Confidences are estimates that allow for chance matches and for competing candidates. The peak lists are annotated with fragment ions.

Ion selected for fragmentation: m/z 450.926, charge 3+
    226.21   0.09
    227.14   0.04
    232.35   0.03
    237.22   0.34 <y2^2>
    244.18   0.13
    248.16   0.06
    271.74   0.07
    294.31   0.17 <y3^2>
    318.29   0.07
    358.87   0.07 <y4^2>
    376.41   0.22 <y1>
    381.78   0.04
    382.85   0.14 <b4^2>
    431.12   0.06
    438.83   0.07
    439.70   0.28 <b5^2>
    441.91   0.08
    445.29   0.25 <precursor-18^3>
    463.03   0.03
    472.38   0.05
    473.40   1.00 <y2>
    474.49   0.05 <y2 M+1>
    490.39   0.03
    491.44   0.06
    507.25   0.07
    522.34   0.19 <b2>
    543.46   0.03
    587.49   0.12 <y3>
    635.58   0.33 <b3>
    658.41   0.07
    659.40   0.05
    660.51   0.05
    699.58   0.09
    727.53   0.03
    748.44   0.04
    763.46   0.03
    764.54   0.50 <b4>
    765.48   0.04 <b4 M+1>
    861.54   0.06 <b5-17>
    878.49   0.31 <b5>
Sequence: (tmt)-EYLENPK(tmt), probability 0.99
Molecular formula: C56[13C]8H101N11[15N]2O18 | Calculated mass: 1349.7597 Da | Order taken from the database: E1-Y2

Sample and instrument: Organism(s): Mus musculus. Sample details: strain: Diversity Outbred; material: heart; mixed in run: 10 mice of ages 6, 12 and 18 months, both sexes. Protease: trypsin. Fragmentation by CID; spectra measured on Orbitrap Fusion. The fragment scans are low resolution (about ±0.5 m/z).